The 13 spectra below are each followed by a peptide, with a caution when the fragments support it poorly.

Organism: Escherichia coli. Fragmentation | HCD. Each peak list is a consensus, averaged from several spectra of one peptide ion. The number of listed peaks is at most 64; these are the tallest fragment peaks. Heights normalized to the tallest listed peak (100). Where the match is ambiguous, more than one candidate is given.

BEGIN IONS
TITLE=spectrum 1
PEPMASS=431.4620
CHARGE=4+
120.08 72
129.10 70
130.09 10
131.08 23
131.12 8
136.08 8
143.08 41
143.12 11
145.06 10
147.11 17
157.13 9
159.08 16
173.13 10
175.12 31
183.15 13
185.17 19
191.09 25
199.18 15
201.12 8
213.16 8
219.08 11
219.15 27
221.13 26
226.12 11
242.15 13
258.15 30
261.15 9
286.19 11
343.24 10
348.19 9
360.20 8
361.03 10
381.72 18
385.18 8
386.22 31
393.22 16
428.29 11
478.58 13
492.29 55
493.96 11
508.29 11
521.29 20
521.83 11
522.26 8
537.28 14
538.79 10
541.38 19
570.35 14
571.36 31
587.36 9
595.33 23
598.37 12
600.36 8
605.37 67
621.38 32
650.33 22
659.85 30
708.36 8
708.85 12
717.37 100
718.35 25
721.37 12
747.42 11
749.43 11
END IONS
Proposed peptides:
- ASMDELRQAAESMKR (firm)
Interpreted peaks:
| m/z | ion |
|---|---|
| 131.08 | a2+ |
| 159.08 | b2+ |
| 175.12 | y1+ |
| 261.15 | y4++ |
| 478.58 | y12+++ |
| 521.29 | y4+ |
| 522.26 | y13+++ |
| 538.79 | y9++ |
| 595.33 | y10++ |
| 650.33 | y5+ |
| 659.85 | y11++ |
| 708.36 | y12-H2O++ |
| 708.85 | y12-NH3++ |
| 717.37 | y12++ |
| 721.37 | y6+ |

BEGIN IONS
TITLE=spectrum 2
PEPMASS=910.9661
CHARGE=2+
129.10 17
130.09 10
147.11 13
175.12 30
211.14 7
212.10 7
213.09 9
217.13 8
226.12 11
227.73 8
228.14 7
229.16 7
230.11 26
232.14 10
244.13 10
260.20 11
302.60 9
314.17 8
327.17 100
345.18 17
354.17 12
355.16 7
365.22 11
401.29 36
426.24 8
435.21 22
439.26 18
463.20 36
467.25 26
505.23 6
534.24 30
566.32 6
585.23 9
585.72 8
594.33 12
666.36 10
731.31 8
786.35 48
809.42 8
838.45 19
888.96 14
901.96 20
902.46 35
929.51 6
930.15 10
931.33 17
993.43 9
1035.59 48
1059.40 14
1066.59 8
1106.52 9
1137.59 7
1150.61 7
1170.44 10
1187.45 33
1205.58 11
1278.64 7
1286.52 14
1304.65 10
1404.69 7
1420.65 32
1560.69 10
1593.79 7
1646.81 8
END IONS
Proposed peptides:
- ARNNSQDGLTFTDLLR (good)
Interpreted peaks:
| m/z | ion |
|---|---|
| 175.12 | y1+ |
| 401.29 | y3+ |
| 786.35 | b7+ |
| 901.96 | precursor-H2O++ |
| 902.46 | precursor-NH3++ |
| 1035.59 | y9+ |
| 1150.61 | y10+ |
| 1420.65 | b13+ |
| 1593.79 | y14+ |
| 1646.81 | b15+ |

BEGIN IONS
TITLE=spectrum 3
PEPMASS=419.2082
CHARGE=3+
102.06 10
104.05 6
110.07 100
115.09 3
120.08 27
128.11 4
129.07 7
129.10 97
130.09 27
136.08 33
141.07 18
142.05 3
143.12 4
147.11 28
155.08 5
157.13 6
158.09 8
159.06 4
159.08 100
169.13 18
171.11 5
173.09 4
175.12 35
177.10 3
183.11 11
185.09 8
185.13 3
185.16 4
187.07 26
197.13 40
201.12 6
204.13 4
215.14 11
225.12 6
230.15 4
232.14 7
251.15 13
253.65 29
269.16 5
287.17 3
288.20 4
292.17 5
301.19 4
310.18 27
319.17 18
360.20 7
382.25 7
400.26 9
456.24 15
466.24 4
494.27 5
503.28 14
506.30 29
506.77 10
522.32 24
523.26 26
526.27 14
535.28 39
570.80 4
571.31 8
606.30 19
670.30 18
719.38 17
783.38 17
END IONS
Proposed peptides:
- DAGTKLM[+15.9949]GFSGR (firm)
Interpreted peaks:
| m/z | ion |
|---|---|
| 104.05 | imm(M) |
| 120.08 | imm(F) |
| 158.09 | y1-NH3+ |
| 159.08 | a2+ |
| 175.12 | y1+ |
| 187.07 | b2+ |
| 232.14 | y2+ |
| 269.16 | GTK-H2O internal |
| 287.17 | GTK internal |
| 319.17 | y3+ |
| 400.26 | GTKL internal |
| 456.24 | y8++ |
| 466.24 | y4+ |
| 503.28 | y10-CH4SO++ |
| 506.77 | y9++ |
| 523.26 | y5+ |
| 526.27 | y10-H2O++ |
| 535.28 | y10++ |
| 570.80 | y11++ |
| 606.30 | y6-CH4SO+ |
| 670.30 | y6+ |
| 719.38 | y7-CH4SO+ |
| 783.38 | y7+ |

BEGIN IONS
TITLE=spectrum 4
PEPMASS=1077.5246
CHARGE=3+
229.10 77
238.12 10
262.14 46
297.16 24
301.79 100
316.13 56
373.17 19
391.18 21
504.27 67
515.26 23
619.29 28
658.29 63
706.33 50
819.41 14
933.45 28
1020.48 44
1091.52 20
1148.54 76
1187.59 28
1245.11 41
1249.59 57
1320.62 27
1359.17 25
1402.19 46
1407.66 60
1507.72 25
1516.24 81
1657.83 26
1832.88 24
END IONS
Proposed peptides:
- AQPMSNLDSGQLRPAGTVSATGASNLSDLEDK (firm)
Interpreted peaks:
| m/z | ion |
|---|---|
| 229.10 | PM internal |
| 262.14 | y2+ |
| 297.16 | b3+ |
| 316.13 | PMS internal |
| 373.17 | y3-H2O+ |
| 391.18 | y3+ |
| 504.27 | y4+ |
| 619.29 | y5+ |
| 658.29 | PMSNLD internal |
| 706.33 | y6+ |
| 819.41 | y7+ |
| 933.45 | y8+ |
| 1020.48 | y9+ |
| 1091.52 | y10+ |
| 1148.54 | y11+ |
| 1187.59 | y24++ |
| 1245.11 | y25++ |
| 1249.59 | y12+ |
| 1320.62 | y13+ |
| 1402.19 | y28++ |
| 1407.66 | y14+ |
| 1507.72 | y30-NH3++ |
| 1516.24 | y30++ |
| 1832.88 | y19+ |

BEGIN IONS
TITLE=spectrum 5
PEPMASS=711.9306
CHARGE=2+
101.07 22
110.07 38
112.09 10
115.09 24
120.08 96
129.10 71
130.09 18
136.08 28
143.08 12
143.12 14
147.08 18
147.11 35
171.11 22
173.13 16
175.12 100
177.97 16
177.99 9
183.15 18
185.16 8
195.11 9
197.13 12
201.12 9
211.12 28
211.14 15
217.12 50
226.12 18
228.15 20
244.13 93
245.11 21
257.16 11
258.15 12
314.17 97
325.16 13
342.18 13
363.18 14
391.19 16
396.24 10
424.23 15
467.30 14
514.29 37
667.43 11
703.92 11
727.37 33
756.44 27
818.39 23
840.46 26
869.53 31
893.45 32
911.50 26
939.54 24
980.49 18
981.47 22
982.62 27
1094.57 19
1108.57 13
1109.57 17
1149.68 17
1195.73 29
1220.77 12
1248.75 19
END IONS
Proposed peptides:
- ARNVLINASPIVR (firm)
Interpreted peaks:
| m/z | ion |
|---|---|
| 112.09 | imm(R-NH3) |
| 175.12 | y1+ |
| 211.12 | b2-NH3+ |
| 228.15 | b2+ |
| 257.16 | y2-NH3+ |
| 325.16 | b3-NH3+ |
| 342.18 | b3+ |
| 424.23 | b4-NH3+ |
| 467.30 | y4-NH3+ |
| 667.43 | b6+ |
| 756.44 | y7+ |
| 869.53 | y8+ |
| 939.54 | b9+ |
| 982.62 | y9+ |
| 1149.68 | b11+ |
| 1195.73 | y11+ |
| 1220.77 | a12+ |
| 1248.75 | b12+ |

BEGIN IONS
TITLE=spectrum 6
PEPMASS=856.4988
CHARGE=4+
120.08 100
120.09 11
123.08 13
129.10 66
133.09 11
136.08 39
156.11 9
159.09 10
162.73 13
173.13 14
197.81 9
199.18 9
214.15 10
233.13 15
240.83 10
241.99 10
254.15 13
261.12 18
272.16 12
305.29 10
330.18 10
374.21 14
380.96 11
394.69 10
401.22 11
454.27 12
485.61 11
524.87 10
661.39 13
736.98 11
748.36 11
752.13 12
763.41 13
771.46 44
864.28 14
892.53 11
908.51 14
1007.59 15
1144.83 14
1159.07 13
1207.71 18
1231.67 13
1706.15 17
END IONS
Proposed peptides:
- ASIFALGIMPYISASIIIQLLTVVHPTLAEIK (tentative)
Interpreted peaks:
| m/z | ion |
|---|---|
| 120.08 | imm(F) |
| 129.10 | y1-H2O+ |
| 136.08 | imm(Y) |
| 254.15 | b3-H2O+ |
| 272.16 | b3+ |
| 374.21 | PYI internal |
| 401.22 | b4-H2O+ |
| 771.46 | y7+ |
| 908.51 | y8+ |
| 1007.59 | y9+ |
| 1207.71 | y11+ |

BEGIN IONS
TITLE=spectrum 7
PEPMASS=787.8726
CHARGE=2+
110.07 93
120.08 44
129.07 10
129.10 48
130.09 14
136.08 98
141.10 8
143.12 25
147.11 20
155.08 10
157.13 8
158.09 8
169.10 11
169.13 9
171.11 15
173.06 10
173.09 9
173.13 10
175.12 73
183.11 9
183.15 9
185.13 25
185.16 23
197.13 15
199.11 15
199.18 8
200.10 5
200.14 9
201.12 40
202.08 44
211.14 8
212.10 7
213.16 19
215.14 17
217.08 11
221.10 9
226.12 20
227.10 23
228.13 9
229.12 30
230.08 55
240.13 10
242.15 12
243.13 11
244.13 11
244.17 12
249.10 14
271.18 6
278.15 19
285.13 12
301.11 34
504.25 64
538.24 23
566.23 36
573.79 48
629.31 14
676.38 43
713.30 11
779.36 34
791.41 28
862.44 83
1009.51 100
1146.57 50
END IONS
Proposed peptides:
- DGGAQHFADCITAIR (firm)
Interpreted peaks:
| m/z | ion |
|---|---|
| 110.07 | imm(H) |
| 120.08 | imm(F) |
| 129.07 | GA internal |
| 155.08 | TA-H2O internal |
| 157.13 | AI-CO internal |
| 158.09 | y1-NH3+ |
| 173.06 | b2+ |
| 173.09 | TA internal |
| 175.12 | y1+ |
| 185.13 | AI internal |
| 197.13 | IT-H2O internal |
| 200.10 | AQ internal |
| 202.08 | a3+ |
| 215.14 | IT internal |
| 230.08 | b3+ |
| 271.18 | y2-NH3+ |
| 285.13 | HF internal |
| 301.11 | b4+ |
| 538.24 | a6+ |
| 566.23 | b6+ |
| 573.79 | y10++ |
| 676.38 | y6+ |
| 713.30 | b7+ |
| 779.36 | precursor-NH3++ |
| 791.41 | y7+ |
| 862.44 | y8+ |
| 1009.51 | y9+ |
| 1146.57 | y10+ |

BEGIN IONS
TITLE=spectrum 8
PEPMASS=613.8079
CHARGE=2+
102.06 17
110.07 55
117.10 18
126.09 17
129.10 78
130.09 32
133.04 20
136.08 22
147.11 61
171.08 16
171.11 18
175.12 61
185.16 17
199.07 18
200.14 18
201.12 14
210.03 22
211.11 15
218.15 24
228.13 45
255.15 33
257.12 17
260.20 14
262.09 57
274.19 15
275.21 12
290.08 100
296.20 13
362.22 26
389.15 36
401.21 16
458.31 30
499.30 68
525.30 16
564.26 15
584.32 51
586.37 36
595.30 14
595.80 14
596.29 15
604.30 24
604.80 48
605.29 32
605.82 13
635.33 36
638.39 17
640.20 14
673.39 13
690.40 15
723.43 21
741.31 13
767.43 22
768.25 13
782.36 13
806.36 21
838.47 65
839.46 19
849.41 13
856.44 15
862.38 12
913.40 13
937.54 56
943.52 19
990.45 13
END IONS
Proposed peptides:
- C[+57.0215]EVAEISYKK (firm)
Interpreted peaks:
| m/z | ion |
|---|---|
| 102.06 | imm(E) |
| 129.10 | y1-H2O+ |
| 130.09 | y1-NH3+ |
| 133.04 | a1+ |
| 136.08 | imm(Y) |
| 147.11 | y1+ |
| 262.09 | a2+ |
| 275.21 | y2+ |
| 290.08 | b2+ |
| 389.15 | b3+ |
| 525.30 | y4+ |
| 604.80 | precursor-H2O++ |
| 605.29 | precursor-NH3++ |
| 638.39 | y5+ |
| 767.43 | y6+ |
| 838.47 | y7+ |
| 839.46 | y7+ isotope |
| 937.54 | y8+ |

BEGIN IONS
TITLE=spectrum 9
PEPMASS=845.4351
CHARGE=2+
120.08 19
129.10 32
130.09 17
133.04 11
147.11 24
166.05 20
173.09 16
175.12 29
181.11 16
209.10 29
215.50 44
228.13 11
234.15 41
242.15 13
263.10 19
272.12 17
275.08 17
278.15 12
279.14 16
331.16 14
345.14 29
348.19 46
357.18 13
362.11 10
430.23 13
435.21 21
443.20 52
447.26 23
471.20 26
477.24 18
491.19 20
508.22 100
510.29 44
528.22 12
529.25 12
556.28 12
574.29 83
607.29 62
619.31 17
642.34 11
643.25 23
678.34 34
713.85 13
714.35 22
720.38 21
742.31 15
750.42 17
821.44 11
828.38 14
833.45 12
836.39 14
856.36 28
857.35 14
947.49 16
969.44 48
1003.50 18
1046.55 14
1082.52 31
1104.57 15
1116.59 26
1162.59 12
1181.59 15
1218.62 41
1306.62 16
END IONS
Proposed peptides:
- ATGDIATVHHLPPTLM[+15.9949] (firm)
Interpreted peaks:
| m/z | ion |
|---|---|
| 166.05 | y1+ |
| 173.09 | b2+ |
| 279.14 | y2+ |
| 345.14 | b4+ |
| 477.24 | y4+ |
| 510.29 | y5-CH4SO+ |
| 529.25 | b6+ |
| 556.28 | y5-H2O+ |
| 574.29 | y5+ |
| 1003.50 | b10+ |
| 1116.59 | b11+ |

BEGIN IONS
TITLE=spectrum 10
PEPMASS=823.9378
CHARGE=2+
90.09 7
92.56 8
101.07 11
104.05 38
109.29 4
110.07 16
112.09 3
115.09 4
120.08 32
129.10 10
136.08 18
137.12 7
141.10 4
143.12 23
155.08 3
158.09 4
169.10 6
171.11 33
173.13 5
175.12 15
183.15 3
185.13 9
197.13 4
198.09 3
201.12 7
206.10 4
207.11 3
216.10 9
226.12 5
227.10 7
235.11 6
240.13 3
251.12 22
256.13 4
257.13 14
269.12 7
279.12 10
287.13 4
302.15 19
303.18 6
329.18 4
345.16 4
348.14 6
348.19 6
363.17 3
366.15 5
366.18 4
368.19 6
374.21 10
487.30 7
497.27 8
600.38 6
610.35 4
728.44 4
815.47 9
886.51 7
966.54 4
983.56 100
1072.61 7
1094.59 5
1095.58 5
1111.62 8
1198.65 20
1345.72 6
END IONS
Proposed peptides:
- AVMFSQPASQLLAGAR (firm)
Interpreted peaks:
| m/z | ion |
|---|---|
| 101.07 | imm(Q) |
| 104.05 | imm(M) |
| 112.09 | imm(R-NH3) |
| 120.08 | imm(F) |
| 141.10 | PA-CO internal |
| 143.12 | a2+ |
| 158.09 | y1-NH3+ |
| 169.10 | PA internal |
| 171.11 | b2+ |
| 175.12 | y1+ |
| 185.13 | LA internal |
| 198.09 | SQ-H2O internal |
| 207.11 | FS-CO internal |
| 216.10 | SQ internal |
| 226.12 | QP internal |
| 235.11 | FS internal |
| 251.12 | MF-CO internal |
| 256.13 | PAS internal |
| 269.12 | ASQ-H2O internal |
| 279.12 | MF internal |
| 287.13 | ASQ internal |
| 302.15 | b3+ |
| 303.18 | y3+ |
| 329.18 | SQL internal |
| 345.16 | FSQ-H2O internal |
| 348.14 | MFS-H2O internal |
| 363.17 | FSQ internal |
| 366.15 | MFS internal |
| 374.21 | y4+ |
| 487.30 | y5+ |
| 497.27 | PASQL internal |
| 600.38 | y6+ |
| 610.35 | PASQLL internal |
| 728.44 | y7+ |
| 815.47 | y8+ |
| 886.51 | y9+ |
| 966.54 | y10-NH3+ |
| 983.56 | y10+ |
| 1094.59 | y11-NH3+ |
| 1095.58 | y11-NH3+ isotope |
| 1111.62 | y11+ |
| 1198.65 | y12+ |
| 1345.72 | y13+ |

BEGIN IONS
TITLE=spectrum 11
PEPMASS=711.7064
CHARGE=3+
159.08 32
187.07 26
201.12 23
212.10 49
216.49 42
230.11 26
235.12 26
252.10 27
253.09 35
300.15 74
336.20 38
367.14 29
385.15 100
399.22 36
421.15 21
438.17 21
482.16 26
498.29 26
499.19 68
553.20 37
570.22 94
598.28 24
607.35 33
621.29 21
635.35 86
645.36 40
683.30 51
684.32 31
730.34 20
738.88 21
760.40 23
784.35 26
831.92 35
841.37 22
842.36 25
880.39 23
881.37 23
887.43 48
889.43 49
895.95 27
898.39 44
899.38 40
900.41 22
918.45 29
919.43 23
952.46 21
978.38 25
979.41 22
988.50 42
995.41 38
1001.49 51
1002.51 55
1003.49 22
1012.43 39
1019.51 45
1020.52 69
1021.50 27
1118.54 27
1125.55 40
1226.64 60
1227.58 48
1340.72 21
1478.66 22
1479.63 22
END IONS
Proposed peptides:
- ASAIQSVHITHVEDAANTLR (firm)
Interpreted peaks:
| m/z | ion |
|---|---|
| 159.08 | b2+ |
| 212.10 | b3-H2O+ |
| 230.11 | b3+ |
| 645.36 | y6+ |
| 738.88 | y13++ |
| 760.40 | y7+ |
| 831.92 | y15++ |
| 887.43 | y16-NH3++ |
| 889.43 | y8+ |
| 895.95 | y16++ |
| 988.50 | y9+ |
| 1125.55 | y10+ |

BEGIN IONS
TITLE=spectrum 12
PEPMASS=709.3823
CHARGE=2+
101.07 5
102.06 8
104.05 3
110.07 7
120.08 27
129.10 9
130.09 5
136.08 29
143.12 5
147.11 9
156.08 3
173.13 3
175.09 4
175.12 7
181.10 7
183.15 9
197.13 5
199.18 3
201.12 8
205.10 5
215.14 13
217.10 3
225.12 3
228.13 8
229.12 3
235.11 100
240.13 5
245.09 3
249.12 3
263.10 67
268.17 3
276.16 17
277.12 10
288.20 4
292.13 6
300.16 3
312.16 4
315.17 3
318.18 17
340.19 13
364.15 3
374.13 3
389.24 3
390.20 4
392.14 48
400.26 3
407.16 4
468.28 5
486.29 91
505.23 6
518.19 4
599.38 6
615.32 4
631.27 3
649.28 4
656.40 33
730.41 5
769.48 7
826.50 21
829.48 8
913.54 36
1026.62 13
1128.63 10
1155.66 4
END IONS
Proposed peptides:
- DFELSGIGLPIEK (firm)
Interpreted peaks:
| m/z | ion |
|---|---|
| 102.06 | imm(E) |
| 120.08 | imm(F) |
| 129.10 | y1-H2O+ |
| 130.09 | y1-NH3+ |
| 147.11 | y1+ |
| 173.13 | LS-CO internal |
| 201.12 | LS internal |
| 228.13 | GIG internal |
| 235.11 | a2+ |
| 245.09 | b2-H2O+ |
| 249.12 | FE-CO internal |
| 263.10 | b2+ |
| 268.17 | GLP internal |
| 276.16 | y2+ |
| 277.12 | FE internal |
| 315.17 | SGIG internal |
| 340.19 | PIE internal |
| 364.15 | a3+ |
| 374.13 | b3-H2O+ |
| 389.24 | y3+ |
| 390.20 | FEL internal |
| 392.14 | b3+ |
| 468.28 | y4-H2O+ |
| 486.29 | y4+ |
| 505.23 | b4+ |
| 599.38 | y5+ |
| 631.27 | b6-H2O+ |
| 649.28 | b6+ |
| 656.40 | y6+ |
| 769.48 | y7+ |
| 826.50 | y8+ |
| 913.54 | y9+ |
| 1026.62 | y10+ |
| 1155.66 | y11+ |

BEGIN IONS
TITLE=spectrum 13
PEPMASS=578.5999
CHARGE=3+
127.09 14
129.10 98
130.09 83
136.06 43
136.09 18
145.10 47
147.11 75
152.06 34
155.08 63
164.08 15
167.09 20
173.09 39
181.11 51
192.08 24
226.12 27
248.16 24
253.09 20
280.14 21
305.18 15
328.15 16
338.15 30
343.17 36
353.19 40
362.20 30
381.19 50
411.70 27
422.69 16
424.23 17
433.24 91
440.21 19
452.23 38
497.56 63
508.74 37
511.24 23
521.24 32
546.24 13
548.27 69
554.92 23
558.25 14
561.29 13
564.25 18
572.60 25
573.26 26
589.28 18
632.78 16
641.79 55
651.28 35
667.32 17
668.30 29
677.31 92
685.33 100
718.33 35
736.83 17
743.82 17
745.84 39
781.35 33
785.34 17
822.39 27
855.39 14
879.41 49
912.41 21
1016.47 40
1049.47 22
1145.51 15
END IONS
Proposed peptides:
- ATAHAHEHGHHDAGGTK (firm)
Interpreted peaks:
| m/z | ion |
|---|---|
| 129.10 | y1-H2O+ |
| 130.09 | y1-NH3+ |
| 145.10 | a2+ |
| 147.11 | y1+ |
| 155.08 | b2-H2O+ |
| 173.09 | b2+ |
| 226.12 | b3-H2O+ |
| 248.16 | y2+ |
| 253.09 | HD internal |
| 280.14 | AHA internal |
| 305.18 | y3+ |
| 338.15 | AHE internal |
| 343.17 | y7++ |
| 353.19 | a4+ |
| 362.20 | y4+ |
| 381.19 | b4+ |
| 411.70 | y8++ |
| 424.23 | a5+ |
| 433.24 | y5+ |
| 440.21 | y9++ |
| 452.23 | b5+ |
| 497.56 | y14+++ |
| 508.74 | y10++ |
| 521.24 | y15+++ |
| 548.27 | y6+ |
| 554.92 | y16+++ |
| 561.29 | a6+ |
| 564.25 | y11-H2O++ |
| 572.60 | precursor-H2O+++ |
| 573.26 | y11++ |
| 589.28 | b6+ |
| 632.78 | y12-H2O++ |
| 641.79 | y12++ |
| 651.28 | b12++ |
| 667.32 | y7-H2O+ |
| 668.30 | y7-NH3+ |
| 677.31 | y13++ |
| 685.33 | y7+ |
| 718.33 | b7+ |
| 736.83 | y14-H2O++ |
| 743.82 | b15++ |
| 745.84 | y14++ |
| 781.35 | y15++ |
| 785.34 | b16-H2O++ |
| 822.39 | y8+ |
| 855.39 | b8+ |
| 879.41 | y9+ |
| 912.41 | b9+ |
| 1016.47 | y10+ |
| 1049.47 | b10+ |
| 1145.51 | y11+ |